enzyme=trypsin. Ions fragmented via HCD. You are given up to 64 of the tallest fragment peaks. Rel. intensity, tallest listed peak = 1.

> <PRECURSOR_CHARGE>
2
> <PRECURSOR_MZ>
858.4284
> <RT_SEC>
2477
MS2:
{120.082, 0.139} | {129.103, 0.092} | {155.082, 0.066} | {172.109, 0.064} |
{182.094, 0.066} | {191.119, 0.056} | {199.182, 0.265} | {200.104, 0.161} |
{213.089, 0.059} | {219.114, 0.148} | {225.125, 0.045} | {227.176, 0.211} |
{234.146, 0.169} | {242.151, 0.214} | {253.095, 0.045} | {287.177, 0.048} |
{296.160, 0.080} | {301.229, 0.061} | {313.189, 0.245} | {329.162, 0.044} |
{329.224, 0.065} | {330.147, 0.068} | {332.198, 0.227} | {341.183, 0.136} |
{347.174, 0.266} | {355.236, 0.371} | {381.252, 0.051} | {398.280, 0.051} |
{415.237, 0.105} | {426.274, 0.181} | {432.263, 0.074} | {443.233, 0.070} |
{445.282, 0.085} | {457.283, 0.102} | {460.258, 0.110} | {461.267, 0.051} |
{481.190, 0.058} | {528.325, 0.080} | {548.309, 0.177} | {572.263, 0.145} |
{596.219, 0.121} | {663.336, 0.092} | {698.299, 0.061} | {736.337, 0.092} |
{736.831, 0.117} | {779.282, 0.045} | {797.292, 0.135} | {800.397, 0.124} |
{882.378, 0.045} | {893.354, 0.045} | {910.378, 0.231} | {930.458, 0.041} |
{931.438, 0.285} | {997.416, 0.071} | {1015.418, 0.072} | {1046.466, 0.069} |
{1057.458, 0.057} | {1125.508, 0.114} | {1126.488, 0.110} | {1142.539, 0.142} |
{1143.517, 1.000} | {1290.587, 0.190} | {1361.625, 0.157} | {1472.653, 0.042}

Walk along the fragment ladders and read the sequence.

Precursor m/z 858.4284 at 2+ works out to 1714.842 Da neutral mass.

y ladder, starting at 19.018 for water plus a proton, read from the C-terminus:
y2 234.146: +215.128 = maybe K + S; order not shown
y ion 548.309: +314.163 = maybe K + W; order not shown
y ion 663.336: +115.027 = tentatively D
y ion 800.397: +137.061 = H
y ion 931.438: +131.041 = M
y ion 1046.466: +115.028 = D
y ion 1143.517: +97.051 = P
y ion 1290.587: +147.070 = F
y ion 1361.625: +71.038 = A
The last y ion falls 354.22 short of MH+, which corresponds to an open gap

b ions in order from the N-terminus, measured from a proton (1.007):
b2 227.176: +226.169 = tentatively L/I + L/I
b3 355.236: +128.060 = Q
b4 426.274: +71.038 = A

These singly charged ions give only part of the sequence: [gap 226.169]QAFPDMH[gap 115.027][gap 314.163][gap 215.128].

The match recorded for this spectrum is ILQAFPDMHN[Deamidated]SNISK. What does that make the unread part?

Gap 226.169 -> IL (226.168)
Gap 115.027 -> N[Deamidated] (115.027)
Gap 314.163 -> SNI (314.159)
Gap 215.128 -> SK (215.127)
The whole peptide comes to 1714.835 Da, against 1714.842 measured.

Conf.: firm
Peak annotations: 1143.517 is y10, 355.236 is b3, 931.438 is y8, 347.174 is int(QAF), 199.182 is a2, 313.189 is int(LQA), 242.151 is int(LQ), 227.176 is b2, 1290.587 is y11, 426.274 is b4, 548.309 is y5, 234.146 is y2, 200.104 is int(QA), 1361.625 is y12, 219.114 is int(AF), 572.263 is y10++, 120.082 is imm(F), 800.397 is y7, 596.219 is int(PDMHN[Deamidated]), 736.831 is y13-NH3++, 1125.508 is y10-H2O, 460.258 is int(LQAF), 1126.488 is y10-NH3, 736.337 is y13-H2O++, 663.336 is y6, 129.103 is y1-H2O, 1046.466 is y9, 329.224 is y3-H2O, 172.109 is int(QA-CO), 213.089 is int(PD), 481.190 is int(PDMH), 191.119 is int(AF-CO), 398.280 is a4, 253.095 is int(HN[Deamidated]), 1472.653 is y13-NH3